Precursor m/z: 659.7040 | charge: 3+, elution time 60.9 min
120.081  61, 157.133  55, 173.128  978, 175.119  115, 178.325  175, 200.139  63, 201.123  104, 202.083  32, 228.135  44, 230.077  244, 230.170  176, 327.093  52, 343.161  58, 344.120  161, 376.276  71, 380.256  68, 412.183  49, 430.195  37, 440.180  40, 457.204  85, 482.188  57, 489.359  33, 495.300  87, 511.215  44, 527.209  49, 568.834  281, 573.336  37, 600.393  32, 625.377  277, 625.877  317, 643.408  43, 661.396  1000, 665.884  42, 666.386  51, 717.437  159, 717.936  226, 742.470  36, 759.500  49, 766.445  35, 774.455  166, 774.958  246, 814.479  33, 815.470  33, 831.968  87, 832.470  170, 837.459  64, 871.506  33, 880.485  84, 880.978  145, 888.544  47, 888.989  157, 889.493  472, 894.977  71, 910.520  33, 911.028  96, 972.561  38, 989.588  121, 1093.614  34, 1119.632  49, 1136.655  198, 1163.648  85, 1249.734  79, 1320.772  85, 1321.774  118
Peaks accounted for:
120.08: immonium F
173.13: a2
175.12: y1
200.14: IN-CO internal
201.12: b2
202.08: ND-CO internal
228.14: IN internal
230.08: ND internal
230.17: tag ion
343.16: IND internal
344.12: NDN internal
380.26: y4++
412.18: b4-H2O
430.20: b4
457.20: INDN internal
495.30: y6++
527.21: b5-NH3
568.83: y7++
625.38: y8++
625.88: y8++ isotope
643.41: y3-NH3
717.44: y10++
717.94: y10++ isotope
742.47: y4-NH3
759.50: y4
774.46: y11++
774.96: y11++ isotope
831.97: y12++
832.47: y12++ isotope
871.51: y5-NH3
880.49: y13-NH3++
888.54: y5
888.99: y13++
972.56: y6-NH3
989.59: y6
1119.63: y7-NH3
1136.66: y7
1249.73: y8
1320.77: y9
1321.77: y9 isotope
Interpretation: SINDNIAIFTEVQK[+229.1629]R
Certainty: firm, 99%
Modifications: a TMT 6/10/11-plex tag on K14 | Elemental formula: C84[13C]4H146N23[15N]O27 | Intensity explained: 66% | Bonds covered: 11 of 14 | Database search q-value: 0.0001 | Protein: Cytoskeleton-associated protein 4 (CKAP4, Q07065) | Species: Homo sapiens | Precursor neutral mass: 1976.090 Da | Residues the ladder does not order: S1-I2, V12-K14

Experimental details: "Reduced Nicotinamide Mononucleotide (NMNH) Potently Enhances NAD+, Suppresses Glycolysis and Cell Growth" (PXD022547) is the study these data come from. The biological material was derived from Homo sapiens. The sample: material: cultured cells. Digestion of the proteins employed trypsin. MS2 spectra: HCD, acquired on Orbitrap Fusion Lumos.